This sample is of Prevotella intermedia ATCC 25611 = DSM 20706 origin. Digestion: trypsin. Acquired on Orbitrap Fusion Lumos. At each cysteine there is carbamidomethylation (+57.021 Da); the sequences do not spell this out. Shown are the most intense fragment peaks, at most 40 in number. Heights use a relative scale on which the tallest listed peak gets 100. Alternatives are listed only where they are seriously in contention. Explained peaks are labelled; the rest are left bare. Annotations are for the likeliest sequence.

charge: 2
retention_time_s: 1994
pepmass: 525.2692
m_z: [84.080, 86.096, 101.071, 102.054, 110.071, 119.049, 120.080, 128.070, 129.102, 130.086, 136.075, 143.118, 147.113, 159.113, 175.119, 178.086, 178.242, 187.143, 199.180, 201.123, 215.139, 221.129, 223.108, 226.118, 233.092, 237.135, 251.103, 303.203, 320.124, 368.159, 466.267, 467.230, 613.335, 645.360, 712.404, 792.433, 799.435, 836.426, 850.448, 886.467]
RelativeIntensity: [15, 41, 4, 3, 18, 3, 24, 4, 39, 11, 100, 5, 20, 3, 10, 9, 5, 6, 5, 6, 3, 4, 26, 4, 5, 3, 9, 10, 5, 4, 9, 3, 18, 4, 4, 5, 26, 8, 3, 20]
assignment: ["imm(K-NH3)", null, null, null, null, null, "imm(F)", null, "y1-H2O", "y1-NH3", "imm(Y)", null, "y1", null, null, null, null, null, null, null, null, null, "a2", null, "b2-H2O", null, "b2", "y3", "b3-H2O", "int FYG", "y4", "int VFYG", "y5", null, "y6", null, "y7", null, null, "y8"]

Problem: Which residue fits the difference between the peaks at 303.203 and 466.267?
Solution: A difference of 163.064 is observed; it matches tyrosine (Y), residue mass 163.063.

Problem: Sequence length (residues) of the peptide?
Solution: 9 residues.

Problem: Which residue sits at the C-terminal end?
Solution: Lysine, i.e. K.

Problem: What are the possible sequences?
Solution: YSSVFYGVK
Reliability: 0.99

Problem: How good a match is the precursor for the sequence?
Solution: theoretical_mz=525.2687; error=+0.9 ppm.

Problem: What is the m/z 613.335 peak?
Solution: The ion y5 accounts for m/z 613.335: the last 5 residues (FYGVK), charge 1+.

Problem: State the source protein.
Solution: GDP-L-fucose synthase (fcl, A0A2D3L4I9), residues 291 to 299.